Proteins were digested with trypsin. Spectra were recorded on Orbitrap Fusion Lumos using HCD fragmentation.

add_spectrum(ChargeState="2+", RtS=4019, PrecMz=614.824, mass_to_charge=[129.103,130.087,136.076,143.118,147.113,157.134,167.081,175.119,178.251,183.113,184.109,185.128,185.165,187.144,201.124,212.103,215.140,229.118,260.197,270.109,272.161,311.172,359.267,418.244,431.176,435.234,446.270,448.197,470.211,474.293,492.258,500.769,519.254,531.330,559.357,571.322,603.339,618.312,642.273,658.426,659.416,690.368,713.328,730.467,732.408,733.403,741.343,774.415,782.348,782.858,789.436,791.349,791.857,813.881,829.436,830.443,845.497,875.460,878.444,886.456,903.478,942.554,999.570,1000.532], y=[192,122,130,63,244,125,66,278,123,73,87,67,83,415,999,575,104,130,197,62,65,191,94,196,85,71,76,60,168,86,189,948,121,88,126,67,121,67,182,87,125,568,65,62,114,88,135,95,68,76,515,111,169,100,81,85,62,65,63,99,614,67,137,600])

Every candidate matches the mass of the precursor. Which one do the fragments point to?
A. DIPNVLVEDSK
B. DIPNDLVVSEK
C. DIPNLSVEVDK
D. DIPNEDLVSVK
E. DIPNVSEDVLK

E, DIPNVSEDVLK.

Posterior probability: 0.99
Identified fragments: {"y1-H2O": 129.103, "y1-NH3": 130.087, "y1": 147.113, "int. PN-CO": 184.109, "a2": 201.124, "int. PN": 212.103, "b2": 229.118, "y2": 260.197, "int. PNV": 311.172, "y3": 359.267, "int. VSED": 431.176, "y4": 474.293, "y9-NH3²⁺": 492.258, "y9²⁺": 500.769, "y5": 603.339, "int. PNVSED": 642.273, "y6": 690.368, "y7": 789.436, "y8-NH3": 886.456, "y8": 903.478, "y9": 1000.532}